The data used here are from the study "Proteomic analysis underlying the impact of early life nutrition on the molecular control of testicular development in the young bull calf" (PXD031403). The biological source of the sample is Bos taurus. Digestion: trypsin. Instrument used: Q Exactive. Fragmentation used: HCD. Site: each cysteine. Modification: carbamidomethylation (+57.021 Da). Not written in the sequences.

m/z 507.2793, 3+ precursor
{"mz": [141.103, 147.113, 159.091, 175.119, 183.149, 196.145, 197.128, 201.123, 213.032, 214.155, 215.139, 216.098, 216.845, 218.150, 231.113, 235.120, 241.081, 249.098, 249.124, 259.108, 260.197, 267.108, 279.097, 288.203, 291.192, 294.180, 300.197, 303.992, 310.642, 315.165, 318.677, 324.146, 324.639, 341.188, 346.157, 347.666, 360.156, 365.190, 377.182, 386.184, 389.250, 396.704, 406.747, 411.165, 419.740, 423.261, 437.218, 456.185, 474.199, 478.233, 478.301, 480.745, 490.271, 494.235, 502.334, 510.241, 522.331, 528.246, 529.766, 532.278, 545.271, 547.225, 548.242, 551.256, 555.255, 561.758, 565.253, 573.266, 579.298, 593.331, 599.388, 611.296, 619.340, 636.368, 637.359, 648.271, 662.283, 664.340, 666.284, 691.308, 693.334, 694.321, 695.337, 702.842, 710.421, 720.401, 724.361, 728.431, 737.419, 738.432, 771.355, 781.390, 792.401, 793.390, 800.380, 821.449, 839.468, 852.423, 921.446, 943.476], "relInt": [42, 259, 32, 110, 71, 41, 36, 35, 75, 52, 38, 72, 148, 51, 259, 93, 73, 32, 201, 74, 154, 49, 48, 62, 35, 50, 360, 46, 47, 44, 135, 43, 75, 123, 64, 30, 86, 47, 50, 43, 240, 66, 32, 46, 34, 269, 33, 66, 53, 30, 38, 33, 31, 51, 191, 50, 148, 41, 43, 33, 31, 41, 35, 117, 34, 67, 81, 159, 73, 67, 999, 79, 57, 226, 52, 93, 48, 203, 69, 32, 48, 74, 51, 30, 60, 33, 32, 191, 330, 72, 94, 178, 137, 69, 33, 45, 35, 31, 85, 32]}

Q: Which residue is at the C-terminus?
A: It is arginine (R).

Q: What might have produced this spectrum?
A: VQHEGLQEPLTLR 0.99

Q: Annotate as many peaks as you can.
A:
599.388: y(5)
300.197: y(5) 2+
389.250: y(3)
664.340: b(6)
728.431: y(6)
502.334: y(4)
792.401: b(7)
551.256: b(5)
175.119: y(1)
921.446: b(8)
396.704: b(7) 2+
288.203: y(2)
710.421: y(6)-H2O
494.235: b(4)
365.190: b(3)
839.468: y(7)-NH3
291.192: y(5)-H2O 2+
419.740: y(7)-H2O 2+
Likely also present: HPESNTAGMDIFAK (3+), giving y(1) 147.113, y(2) 218.150, b(2) 235.120, y(4) 478.301, y(5) 593.331, b(6) 666.284, y(7) 781.390, y(8) 852.423